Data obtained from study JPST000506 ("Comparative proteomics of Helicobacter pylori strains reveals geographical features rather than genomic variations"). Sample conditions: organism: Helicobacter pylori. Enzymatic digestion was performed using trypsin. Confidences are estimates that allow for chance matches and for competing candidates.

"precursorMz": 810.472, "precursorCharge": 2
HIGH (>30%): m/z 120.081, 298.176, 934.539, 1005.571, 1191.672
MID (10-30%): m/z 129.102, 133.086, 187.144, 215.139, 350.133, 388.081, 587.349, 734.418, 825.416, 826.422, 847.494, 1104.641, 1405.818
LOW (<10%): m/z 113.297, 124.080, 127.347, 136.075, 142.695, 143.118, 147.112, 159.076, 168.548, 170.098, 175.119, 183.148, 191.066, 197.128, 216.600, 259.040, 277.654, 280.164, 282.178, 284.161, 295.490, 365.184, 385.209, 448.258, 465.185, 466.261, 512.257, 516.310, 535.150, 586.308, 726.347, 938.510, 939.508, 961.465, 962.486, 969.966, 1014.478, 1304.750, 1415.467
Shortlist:
1. ITTLSVASLFAEVIR | 99%
Chemical formula: C74H126N18O22; Calculated monoisotopic mass: 1618.9294 Da; Explained intensity: 70%; Bond coverage: 11 of 14; Source protein: Ribose-phosphate pyrophosphokinase (prs, Q9ZLA1); Organism: Helicobacter pylori; Measured neutral mass: 1618.929 Da; Order not shown by the fragments: I1-T2, E12-I14
Fragment ions: y9 1005.571 | y11 1191.672 | y8 934.539 | imm. F 120.081 | b3-H2O 298.176 | y6 734.418 | b11 1104.641 | y5 587.349 | b2 215.139 | y7 847.494 | a2 187.144 | y13 1405.818 | y1 175.119 | b5 516.310 | b2-H2O 197.128 | y12 1304.750 | internal-AS 159.076